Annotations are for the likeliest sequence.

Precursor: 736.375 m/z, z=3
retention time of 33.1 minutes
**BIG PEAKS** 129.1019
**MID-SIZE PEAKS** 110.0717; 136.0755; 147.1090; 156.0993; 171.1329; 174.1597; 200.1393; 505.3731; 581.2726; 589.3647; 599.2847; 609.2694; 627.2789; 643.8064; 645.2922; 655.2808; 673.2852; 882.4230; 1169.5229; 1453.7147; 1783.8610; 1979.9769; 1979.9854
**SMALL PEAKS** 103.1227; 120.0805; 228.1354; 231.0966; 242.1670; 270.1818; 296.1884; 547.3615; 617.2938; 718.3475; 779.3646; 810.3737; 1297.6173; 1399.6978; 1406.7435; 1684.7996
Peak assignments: imm(H) = 110.0717; a2 = 200.1393; b2 = 228.1354; y10 = 1169.5229; y11 = 1297.6173; y15 = 1684.7996; y16 = 1783.8610; y18 = 1979.9854
Ranked matches: {"NIPVVQTASKPWSTDENLAH": "leaning, 75%"}
Measured neutral mass: 2206.103 Da

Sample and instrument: Digestion of the proteins employed trypsin.